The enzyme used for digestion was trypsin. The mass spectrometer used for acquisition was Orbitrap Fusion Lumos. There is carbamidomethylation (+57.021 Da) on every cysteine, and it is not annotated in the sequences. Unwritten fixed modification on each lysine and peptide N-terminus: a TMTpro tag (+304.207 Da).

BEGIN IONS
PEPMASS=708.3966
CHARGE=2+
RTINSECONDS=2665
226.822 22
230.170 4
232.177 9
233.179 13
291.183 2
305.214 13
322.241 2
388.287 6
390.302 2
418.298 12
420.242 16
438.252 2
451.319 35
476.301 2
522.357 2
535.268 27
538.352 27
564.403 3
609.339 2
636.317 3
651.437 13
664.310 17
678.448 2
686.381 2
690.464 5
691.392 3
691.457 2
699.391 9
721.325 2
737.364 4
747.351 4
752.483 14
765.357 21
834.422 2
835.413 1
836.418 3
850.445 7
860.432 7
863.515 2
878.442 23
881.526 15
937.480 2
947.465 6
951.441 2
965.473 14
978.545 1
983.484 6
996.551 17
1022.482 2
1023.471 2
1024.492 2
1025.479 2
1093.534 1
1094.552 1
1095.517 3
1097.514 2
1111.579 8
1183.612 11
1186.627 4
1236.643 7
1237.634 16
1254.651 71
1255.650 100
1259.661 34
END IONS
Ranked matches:
* DDETLSK: high, 99%
Modified residues: only the fixed ones | Chemical formula: C48[13C]14H104N10[15N]4O22 | Precursor error: -1.0 ppm | Explained intensity: 44% | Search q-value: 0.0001 | Observed mass: 1414.779 Da
Fragment annotation:
cleaved tag	305.21
b1	420.24
y1	451.32
b2	535.27
y2	538.35
a3	636.32
y3	651.44
b3	664.31
p-H2O^2	699.39
a4	737.36
b4-H2O	747.35
y4	752.48
b4	765.36
a5	850.45
b5-H2O	860.43
y5-H2O	863.52
b5	878.44
y5	881.53
a6	937.48
b6-H2O	947.47
b6	965.47
y6-H2O	978.55
y6	996.55